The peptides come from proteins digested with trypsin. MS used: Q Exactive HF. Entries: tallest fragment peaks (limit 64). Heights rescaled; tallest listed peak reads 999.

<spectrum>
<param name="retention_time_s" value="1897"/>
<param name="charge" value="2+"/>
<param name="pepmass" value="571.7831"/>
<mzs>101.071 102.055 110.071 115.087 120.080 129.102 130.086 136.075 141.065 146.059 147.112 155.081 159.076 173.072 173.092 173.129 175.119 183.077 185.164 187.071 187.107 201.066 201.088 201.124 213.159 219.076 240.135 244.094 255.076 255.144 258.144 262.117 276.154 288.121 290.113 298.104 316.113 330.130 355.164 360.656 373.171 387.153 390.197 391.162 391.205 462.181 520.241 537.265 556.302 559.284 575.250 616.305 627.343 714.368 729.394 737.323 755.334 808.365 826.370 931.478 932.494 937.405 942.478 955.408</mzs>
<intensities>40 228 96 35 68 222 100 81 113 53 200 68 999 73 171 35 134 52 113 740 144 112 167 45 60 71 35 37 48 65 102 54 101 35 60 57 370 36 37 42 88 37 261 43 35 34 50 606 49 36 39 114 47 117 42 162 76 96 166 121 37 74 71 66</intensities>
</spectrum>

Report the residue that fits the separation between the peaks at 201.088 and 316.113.
A gap of 115.025 fits aspartate (D), residue mass 115.027.

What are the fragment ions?
y1 175.119
y4 556.302
y5 627.343
y6 714.368
y8 942.478
b2 201.088
b3 316.113
b2-H2O 183.077
b3-H2O 298.104
a2 173.092
a3 288.121
immonium E 102.055
immonium H 110.071

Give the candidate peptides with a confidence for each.
1. AEDLSAHLMR, high, 99%

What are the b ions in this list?
b2 and b3.

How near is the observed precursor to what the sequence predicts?
The calculated m/z equals 571.7848; accordingly, the error equals -2.9 ppm.